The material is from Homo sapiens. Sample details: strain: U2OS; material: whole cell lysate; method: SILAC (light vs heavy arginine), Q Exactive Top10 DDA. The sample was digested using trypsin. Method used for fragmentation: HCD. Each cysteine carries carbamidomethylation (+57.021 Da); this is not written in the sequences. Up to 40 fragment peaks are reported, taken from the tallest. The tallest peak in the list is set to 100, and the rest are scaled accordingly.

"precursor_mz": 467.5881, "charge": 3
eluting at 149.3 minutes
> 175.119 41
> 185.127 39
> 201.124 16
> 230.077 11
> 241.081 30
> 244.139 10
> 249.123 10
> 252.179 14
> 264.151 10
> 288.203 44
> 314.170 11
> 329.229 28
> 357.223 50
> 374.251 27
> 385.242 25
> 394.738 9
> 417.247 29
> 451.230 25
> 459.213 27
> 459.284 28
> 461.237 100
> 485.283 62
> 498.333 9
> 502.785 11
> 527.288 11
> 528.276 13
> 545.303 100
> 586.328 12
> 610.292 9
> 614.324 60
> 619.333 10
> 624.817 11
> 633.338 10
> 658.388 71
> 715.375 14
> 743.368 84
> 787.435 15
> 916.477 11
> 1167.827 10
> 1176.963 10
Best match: RSIQEELQQ(deam)LR
Reliability: very strong
Modified residues: deamidation on Q9 | Molecular formula: C58H101N19O21 | Mass error: +0.4 ppm | Bond coverage: 9 of 10 | Protein: Plectin (PLEC, Q15149) | Protein's organism: Homo sapiens
Fragment annotation: y1 (175.12), int SI (201.12), b2 (244.14), y2 (288.20), a3 (329.23), b3 (357.22), y3 (417.25), b4 (485.28), y4-NH3 (528.28), y4 (545.30), a5 (586.33), b5 (614.32), y5 (658.39), a6 (715.38), b6 (743.37), y6 (787.44), y7 (916.48)